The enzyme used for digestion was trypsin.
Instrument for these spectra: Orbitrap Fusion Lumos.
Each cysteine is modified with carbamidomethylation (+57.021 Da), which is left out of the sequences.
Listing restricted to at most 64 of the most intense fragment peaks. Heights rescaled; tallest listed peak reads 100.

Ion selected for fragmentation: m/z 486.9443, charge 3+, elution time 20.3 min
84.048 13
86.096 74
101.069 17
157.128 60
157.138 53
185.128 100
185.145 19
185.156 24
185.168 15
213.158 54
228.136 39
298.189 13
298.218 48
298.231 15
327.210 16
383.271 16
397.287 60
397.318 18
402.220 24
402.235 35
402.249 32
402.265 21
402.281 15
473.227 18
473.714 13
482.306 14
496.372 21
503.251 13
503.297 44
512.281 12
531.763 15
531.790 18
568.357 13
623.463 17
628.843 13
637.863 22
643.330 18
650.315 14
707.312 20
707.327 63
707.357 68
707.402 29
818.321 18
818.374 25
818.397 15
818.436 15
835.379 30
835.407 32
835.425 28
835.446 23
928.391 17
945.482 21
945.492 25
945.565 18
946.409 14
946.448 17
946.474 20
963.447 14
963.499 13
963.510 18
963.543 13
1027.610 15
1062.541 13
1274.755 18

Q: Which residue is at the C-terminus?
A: K (lysine).

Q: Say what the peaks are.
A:
402.235 → y4
503.297 → y5
650.315 → y6
707.327 → y7
835.407 → y8
963.447 → y9
1062.541 → y10
531.763 → y10++
637.863 → y12++
185.128 → b2
298.218 → b3
397.287 → b4
496.372 → b5
101.069 → y2-NH3++
818.374 → y8-NH3
945.482 → y9-H2O
946.448 → y9-NH3
473.227 → y9-H2O++
473.714 → y9-NH3++
628.843 → y12-H2O++
157.138 → a2
185.168 → int. IV-CO
213.158 → int. IV
228.136 → int. VQ
327.210 → int. VVQ
86.096 → Imm-L/I

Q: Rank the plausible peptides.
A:
1) ALIVVQQGM[Oxidation]TPSAK (0.99)